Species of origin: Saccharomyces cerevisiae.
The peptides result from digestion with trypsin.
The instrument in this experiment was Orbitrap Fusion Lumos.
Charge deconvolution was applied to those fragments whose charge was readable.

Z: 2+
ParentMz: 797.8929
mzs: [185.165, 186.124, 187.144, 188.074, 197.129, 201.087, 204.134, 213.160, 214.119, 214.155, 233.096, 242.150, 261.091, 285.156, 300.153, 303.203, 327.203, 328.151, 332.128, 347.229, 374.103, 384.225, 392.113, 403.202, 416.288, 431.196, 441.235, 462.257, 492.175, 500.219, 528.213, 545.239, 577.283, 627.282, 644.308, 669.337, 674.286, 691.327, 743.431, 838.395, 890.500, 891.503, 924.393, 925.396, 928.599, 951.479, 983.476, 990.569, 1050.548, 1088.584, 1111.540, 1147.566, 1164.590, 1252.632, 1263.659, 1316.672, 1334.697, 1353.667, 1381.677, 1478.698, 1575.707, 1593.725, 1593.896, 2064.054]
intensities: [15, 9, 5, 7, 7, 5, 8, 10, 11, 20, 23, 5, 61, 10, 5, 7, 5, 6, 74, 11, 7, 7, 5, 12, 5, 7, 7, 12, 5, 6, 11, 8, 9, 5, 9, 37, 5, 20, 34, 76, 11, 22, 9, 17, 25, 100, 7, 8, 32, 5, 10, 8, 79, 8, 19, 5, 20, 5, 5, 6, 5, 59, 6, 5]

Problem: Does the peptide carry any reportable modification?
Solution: Modifications to report: none.

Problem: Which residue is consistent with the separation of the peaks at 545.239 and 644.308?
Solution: The gap amounts to 99.069; the matching residue is valine (V) at residue mass 99.068.

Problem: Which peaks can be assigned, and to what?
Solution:
185.165 VI-CO internal
186.124 VN-CO internal
201.087 EA internal
213.160 VI internal
214.119 VN internal
233.096 a2
261.091 b2
285.156 AVN internal
300.153 EAV internal
327.203 NVI internal
332.128 b3
347.229 y3
384.225 AVNV internal
403.202 a4
431.196 b4
462.257 y4
492.175 FNDD internal
528.213 b5-NH3
545.239 b5
577.283 y5
627.282 b6-NH3
644.308 b6
691.327 y6
838.395 y7
951.479 y8
1050.548 y9
1147.566 y10-NH3
1164.590 y10
1263.659 y11
1334.697 y12

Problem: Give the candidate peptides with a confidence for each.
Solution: MEAVNVIFNDDSIK
P(correct): 0.99

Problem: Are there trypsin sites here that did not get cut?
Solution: No.

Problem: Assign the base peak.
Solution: The peak at m/z 951.479 is the ion y8, which here means the last 8 residues (IFNDDSIK), charge 1+.

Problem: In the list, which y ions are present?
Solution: y3, y4, y5, y6, y7, y8, y9, y10, y11 and y12.